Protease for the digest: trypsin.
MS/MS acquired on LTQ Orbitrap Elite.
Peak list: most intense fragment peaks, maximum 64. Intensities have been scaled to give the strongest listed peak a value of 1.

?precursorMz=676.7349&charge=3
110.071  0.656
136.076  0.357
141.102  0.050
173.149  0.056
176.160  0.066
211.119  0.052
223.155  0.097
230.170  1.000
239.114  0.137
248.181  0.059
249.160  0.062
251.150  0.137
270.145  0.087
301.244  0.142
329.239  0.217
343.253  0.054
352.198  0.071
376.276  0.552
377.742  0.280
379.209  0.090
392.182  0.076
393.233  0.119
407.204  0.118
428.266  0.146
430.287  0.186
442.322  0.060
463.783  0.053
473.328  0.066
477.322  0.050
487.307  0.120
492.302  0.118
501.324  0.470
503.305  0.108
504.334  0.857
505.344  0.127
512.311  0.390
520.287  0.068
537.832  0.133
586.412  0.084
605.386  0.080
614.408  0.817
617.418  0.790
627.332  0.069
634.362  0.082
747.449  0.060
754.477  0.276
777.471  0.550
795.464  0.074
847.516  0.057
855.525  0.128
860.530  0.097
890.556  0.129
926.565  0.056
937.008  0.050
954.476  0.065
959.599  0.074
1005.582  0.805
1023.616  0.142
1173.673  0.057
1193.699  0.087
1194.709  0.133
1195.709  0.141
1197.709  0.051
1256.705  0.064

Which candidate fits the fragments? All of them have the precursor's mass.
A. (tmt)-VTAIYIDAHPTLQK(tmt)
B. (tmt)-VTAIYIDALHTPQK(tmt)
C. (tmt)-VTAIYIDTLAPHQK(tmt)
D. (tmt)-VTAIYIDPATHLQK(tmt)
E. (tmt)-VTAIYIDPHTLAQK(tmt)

Candidate D. Tally of matched b and y ions: 12 for A, 11 for B, 11 for C, 19 for D and 13 for E.

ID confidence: 0.99
Interpreted peaks: 376.276 y1; 504.334 y2; 617.418 y3; 754.477 y4; 377.742 y4²⁺; 855.525 y5; 428.266 y5²⁺; 926.565 y6; 463.783 y6²⁺; 1023.616 y7; 512.311 y7²⁺; 329.239 b1; 430.287 b2; 501.324 b3; 614.408 b4; 777.471 b5; 890.556 b6; 1005.582 b7; 1173.673 b9; 487.307 y2-NH3; 503.305 y7-H2O²⁺; 1256.705 b10-H2O; 301.244 a1; 473.328 a3; 586.412 a4; 211.119 TH-CO internal; 223.155 HL-CO internal; 239.114 TH internal; 251.150 HL internal; 270.145 PAT internal; 352.198 THL internal; 379.209 HLQ internal; 392.182 YID internal; 407.204 PATH internal; 520.287 PATHL internal; 110.071 imm(H); 136.076 imm(Y); 230.170 cleaved tag